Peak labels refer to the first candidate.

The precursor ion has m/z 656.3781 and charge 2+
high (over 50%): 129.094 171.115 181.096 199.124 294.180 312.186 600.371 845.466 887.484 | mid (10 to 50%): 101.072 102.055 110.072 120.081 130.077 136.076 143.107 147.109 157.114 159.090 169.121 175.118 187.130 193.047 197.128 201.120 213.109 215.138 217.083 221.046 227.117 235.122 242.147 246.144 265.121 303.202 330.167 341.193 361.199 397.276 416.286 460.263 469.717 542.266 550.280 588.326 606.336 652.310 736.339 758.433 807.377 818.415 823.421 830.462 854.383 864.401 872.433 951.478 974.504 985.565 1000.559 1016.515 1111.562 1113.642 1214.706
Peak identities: 303.202 is y3; 416.286 is y4; 600.371 is y6; 830.462 is y8; 887.484 is y9; 1000.559 is y10; 1113.642 is y11; 1214.706 is y12; 312.186 is b3; 181.096 is b2-H2O; 294.180 is b3-H2O; 171.115 is a2; 102.055 is Imm-E
Top hit: PTLIGTEPSLGVK
Probability: 0.99
Could also be: nothing close
Mass error: -2.2 ppm
Explained intensity: 30%
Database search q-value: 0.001
Source protein: Branched-chain-amino-acid aminotransferase (BCAT1, A0A8V0YKJ7)
Species: Gallus gallus
Observed mass: 1310.742 Da

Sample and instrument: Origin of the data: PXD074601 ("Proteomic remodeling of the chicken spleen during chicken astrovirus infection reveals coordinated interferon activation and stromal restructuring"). Sample from Gallus gallus. Peptides were generated by digestion with trypsin. The experiment used Q Exactive as its mass spectrometer.